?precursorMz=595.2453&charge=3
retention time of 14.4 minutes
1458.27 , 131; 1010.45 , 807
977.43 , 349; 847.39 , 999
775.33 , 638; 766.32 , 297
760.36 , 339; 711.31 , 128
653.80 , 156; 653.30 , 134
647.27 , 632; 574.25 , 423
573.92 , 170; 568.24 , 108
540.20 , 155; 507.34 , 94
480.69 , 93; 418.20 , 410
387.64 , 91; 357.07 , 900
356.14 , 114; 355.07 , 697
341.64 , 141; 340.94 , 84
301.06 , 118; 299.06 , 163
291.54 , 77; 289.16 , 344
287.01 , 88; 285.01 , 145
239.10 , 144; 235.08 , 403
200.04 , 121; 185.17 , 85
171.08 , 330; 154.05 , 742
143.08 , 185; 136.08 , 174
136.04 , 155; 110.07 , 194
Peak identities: 289.16 -> y2, 418.20 -> y3, 647.27 -> y5, 760.36 -> y6, 847.39 -> y7, 1010.45 -> y8, 574.25 -> y9++, 653.30 -> y11++, 775.33 -> y13++, 235.08 -> b2, 387.64 -> b7++, 766.32 -> y13-H2O++, 171.08 -> b2-CH4SO, 110.07 -> H immonium, 136.08 -> Y immonium, 653.80 -> y11++ iso1
First choice: SM[Oxidation]EDTGHYSINDENR [firm]
Theoretical neutral mass: 1782.7115 Da
Precursor error: +1.4 ppm
Cleavages seen: 9 of 14
Source protein: DDB1- and CUL4-associated factor 8 (DCAF8, Q5TAQ9)
Observed mass: 1782.714 Da
Order not shown by the fragments: S1-M2, E3-D4, T5-G6, N11-D12, N14-R15

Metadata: Biological source: Homo sapiens. The spectra were recorded with HCD fragmentation.